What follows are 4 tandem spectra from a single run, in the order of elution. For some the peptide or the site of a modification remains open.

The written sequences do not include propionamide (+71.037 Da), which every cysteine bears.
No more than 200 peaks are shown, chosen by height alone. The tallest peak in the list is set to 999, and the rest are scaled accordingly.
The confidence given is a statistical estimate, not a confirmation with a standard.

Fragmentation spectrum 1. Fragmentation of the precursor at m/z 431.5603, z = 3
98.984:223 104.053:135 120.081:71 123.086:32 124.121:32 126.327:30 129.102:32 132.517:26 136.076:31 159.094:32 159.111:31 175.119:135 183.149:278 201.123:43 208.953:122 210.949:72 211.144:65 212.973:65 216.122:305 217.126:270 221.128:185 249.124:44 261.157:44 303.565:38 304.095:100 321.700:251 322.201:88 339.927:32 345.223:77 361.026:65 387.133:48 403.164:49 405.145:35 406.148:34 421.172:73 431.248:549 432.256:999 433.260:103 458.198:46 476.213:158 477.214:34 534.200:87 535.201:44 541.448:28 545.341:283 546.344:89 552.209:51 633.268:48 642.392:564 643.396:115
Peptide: TFDGMVPISGIR
Est. probability: 0.99
Not ruled out: nothing close
Precursor mass error: -0.3 ppm | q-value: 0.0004 | Precursor neutral mass: 1291.659 Da
What each peak is:
ion	m/z
M immonium	104.053
F immonium	120.081
y1	175.119
internal PI-CO	183.149
internal IS	201.123
internal PI	211.144
a2	221.128
b2	249.124
internal DGM	304.095
y6^2+	321.700
y6^2+ iso1	322.201
y3	345.223
b4-H2O	403.164
b4	421.172
b5-H2O	534.200
b5-H2O iso1	535.201
y5	545.341
y5 iso1	546.344
b5	552.209
b6-H2O	633.268
y6	642.392
y6 iso1	643.396

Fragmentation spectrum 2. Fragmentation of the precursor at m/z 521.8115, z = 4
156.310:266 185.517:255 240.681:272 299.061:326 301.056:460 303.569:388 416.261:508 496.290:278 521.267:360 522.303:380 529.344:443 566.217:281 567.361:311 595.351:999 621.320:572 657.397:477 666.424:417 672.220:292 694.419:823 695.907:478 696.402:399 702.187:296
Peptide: RPLEVVPPESPLIQLLQR
Est. probability: 0.90
Not ruled out: nothing close
Precursor mass error: +0.7 ppm | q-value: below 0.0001 | Precursor neutral mass: 2083.217 Da
What each peak is:
ion	m/z
y3	416.261
b4	496.290
y4	529.344
a5	567.361
b5	595.351
internal PPESPL	621.320
y5	657.397
a6	666.424
b6	694.419
y12^2+	695.907
y12^2+ iso1	696.402

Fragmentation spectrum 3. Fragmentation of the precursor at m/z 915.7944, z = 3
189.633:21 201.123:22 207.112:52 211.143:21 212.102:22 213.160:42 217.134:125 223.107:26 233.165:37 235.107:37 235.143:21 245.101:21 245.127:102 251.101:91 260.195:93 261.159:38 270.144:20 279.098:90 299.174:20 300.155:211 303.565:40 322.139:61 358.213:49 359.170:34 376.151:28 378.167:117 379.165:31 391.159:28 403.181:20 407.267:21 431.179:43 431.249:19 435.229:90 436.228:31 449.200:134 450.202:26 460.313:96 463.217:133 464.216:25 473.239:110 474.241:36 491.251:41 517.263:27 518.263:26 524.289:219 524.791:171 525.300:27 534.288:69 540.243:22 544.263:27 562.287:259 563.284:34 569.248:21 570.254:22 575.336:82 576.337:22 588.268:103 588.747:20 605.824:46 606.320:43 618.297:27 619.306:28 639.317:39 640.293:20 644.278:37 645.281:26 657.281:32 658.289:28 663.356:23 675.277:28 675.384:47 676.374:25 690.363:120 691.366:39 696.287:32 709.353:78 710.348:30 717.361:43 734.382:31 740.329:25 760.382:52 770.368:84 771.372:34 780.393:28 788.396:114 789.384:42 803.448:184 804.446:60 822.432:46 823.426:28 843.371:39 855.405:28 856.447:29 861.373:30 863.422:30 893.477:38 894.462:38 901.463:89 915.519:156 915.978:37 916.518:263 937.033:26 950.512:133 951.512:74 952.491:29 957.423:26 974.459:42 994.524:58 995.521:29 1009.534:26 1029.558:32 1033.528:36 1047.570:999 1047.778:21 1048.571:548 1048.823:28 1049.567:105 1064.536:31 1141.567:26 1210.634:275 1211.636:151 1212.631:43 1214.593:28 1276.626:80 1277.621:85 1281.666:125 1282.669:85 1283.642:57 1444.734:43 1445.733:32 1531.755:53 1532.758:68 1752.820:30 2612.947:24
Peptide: AIDYVIFATGYSYAYPFLDDSIIK
Est. probability: 0.98
Not ruled out: nothing close
Precursor mass error: -0.4 ppm | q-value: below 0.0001 | Precursor neutral mass: 2744.361 Da
What each peak is:
ion	m/z
internal SI	201.123
internal YA-CO	207.112
internal VI	213.160
internal PF-CO	217.134
internal YS-CO	223.107
internal IF-CO	233.165
internal YA	235.107
internal PF	245.127
internal YS	251.101
y2	260.195
internal IF	261.159
internal DY	279.098
b3	300.155
internal TGY	322.139
internal PFL	358.213
internal DYV	378.167
internal LDDS	431.179
y4	460.313
b4	463.217
b4 iso1	464.216
internal PFLD	473.239
internal PFLD iso1	474.241
internal IDYV	491.251
y9^2+	524.289
y9^2+ iso1	524.791
a5	534.288
b5	562.287
y5	575.336
y5 iso1	576.337
internal PFLDD	588.268
y10^2+	605.824
y10^2+ iso1	606.320
y6	690.363
y6 iso1	691.366
y7	803.448
y7 iso1	804.446
b7	822.432
b8	893.477
y8	950.512
y8 iso1	951.512
b9	994.524
b9 iso1	995.521
y9-H2O	1029.558
b10-H2O	1033.528
y9	1047.570
y9 iso1	1048.571
y9 iso2	1049.567
y10	1210.634
y10 iso1	1211.636
y10 iso2	1212.631
b11	1214.593
y11	1281.666
y11 iso1	1282.669
b12-H2O	1283.642
y12	1444.734
y12 iso1	1445.733
y13	1531.755
y13 iso1	1532.758

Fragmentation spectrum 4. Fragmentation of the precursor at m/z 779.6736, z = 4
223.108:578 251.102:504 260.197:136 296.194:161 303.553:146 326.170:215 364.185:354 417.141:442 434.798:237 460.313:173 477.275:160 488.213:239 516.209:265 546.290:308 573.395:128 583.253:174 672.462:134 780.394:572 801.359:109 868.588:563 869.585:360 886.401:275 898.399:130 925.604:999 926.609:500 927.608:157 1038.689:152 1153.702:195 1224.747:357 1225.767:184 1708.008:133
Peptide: SYLLSLPM(+15.99)GDVPIDGMSVADLGPVVLSLLK
Est. probability: 0.50
Not ruled out: SYLLSLPMGDVPIDGM(+15.99)SVADLGPVVLSLLK, probability 0.40
Precursor neutral mass: 3114.665 Da
What each peak is for the leading candidate:
ion	m/z
a2	223.108
b2	251.102
y2	260.197
internal PVV	296.194
internal PID	326.170
b3	364.185
internal PM(+15.99)GD	417.141
y8^2+	434.798
y4	460.313
b4	477.275
internal PM(+15.99)GDV	516.209
b5-H2O	546.290
y5	573.395
y6	672.462
y8	868.588
y8 iso1	869.585
y9	925.604
y9 iso1	926.609
y9 iso2	927.608
y10	1038.689
y11	1153.702
y12	1224.747

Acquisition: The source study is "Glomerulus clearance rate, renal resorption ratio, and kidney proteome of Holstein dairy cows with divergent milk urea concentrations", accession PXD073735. Taxon: Bos taurus. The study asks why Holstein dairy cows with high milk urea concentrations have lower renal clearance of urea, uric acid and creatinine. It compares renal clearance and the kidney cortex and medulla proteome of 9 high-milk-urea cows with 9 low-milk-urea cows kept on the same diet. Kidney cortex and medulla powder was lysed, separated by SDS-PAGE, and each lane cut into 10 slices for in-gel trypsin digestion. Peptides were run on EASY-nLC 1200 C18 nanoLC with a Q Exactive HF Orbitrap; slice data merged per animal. Sample conditions: strain: German Holstein; material: kidney cortex and medulla; medium: total mixed ration, 15% crude protein. The digest was prepared with trypsin. Instrument of acquisition: Q Exactive HF.